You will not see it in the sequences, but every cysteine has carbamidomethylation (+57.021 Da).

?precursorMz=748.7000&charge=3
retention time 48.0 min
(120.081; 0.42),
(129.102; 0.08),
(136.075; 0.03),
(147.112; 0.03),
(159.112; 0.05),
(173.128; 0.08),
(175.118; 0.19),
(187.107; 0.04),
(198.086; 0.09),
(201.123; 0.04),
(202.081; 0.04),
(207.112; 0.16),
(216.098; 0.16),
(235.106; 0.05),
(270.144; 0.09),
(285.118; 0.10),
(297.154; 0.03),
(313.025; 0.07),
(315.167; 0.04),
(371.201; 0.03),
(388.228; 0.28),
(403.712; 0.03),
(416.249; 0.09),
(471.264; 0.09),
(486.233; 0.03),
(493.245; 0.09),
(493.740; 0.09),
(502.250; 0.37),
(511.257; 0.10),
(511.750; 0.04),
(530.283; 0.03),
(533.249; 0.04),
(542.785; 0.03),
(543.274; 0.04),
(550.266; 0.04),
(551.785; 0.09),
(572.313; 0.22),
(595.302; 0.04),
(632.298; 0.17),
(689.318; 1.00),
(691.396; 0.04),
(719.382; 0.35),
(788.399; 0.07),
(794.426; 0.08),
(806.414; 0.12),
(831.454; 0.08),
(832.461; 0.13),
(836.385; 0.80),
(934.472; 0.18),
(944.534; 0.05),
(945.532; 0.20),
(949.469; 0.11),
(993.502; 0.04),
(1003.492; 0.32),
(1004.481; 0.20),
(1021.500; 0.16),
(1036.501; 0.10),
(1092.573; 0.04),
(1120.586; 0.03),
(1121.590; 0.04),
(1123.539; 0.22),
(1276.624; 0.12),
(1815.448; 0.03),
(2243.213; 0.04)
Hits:
1) RTVNTFSQSVSSLFGEDNVR isolated at M+1: 90%
Calculated monoisotopic mass: 2242.0978 Da; Matched intensity: 80%; Precursor neutral mass: 2243.078 Da (M+1 peak); Order not fixed by the main ion series: R1-N4, E16-D17, N18-V19
Fragment assignments: {"689.318": "y6", "836.385": "y7", "120.081": "immonium F", "502.250": "b9-H2O²⁺", "719.382": "b6", "1003.492": "b9-H2O", "388.228": "y3", "572.313": "b5", "1123.539": "y10", "1004.481": "b9-NH3", "175.118": "y1", "934.472": "b8", "632.298": "y5", "216.098": "internal-NT", "207.112": "internal-FS-CO", "1021.500": "b9", "806.414": "b7", "1276.624": "b12-H2O", "949.469": "y8", "511.257": "b9²⁺", "1036.501": "y9", "471.264": "b4", "198.086": "internal-NT-H2O", "551.785": "b10-H2O²⁺", "173.128": "internal-TV-CO", "788.399": "b7-H2O", "235.106": "internal-FS", "159.112": "internal-SV-CO", "595.302": "b11-H2O²⁺", "187.107": "internal-SV", "201.123": "internal-TV", "993.502": "a9", "315.167": "internal-TVN", "403.712": "b7²⁺", "371.201": "y3-NH3", "486.233": "y4-NH3", "297.154": "internal-TVN-H2O"}

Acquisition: The sample is from Homo sapiens. Digested with trypsin. Fragmentation | HCD.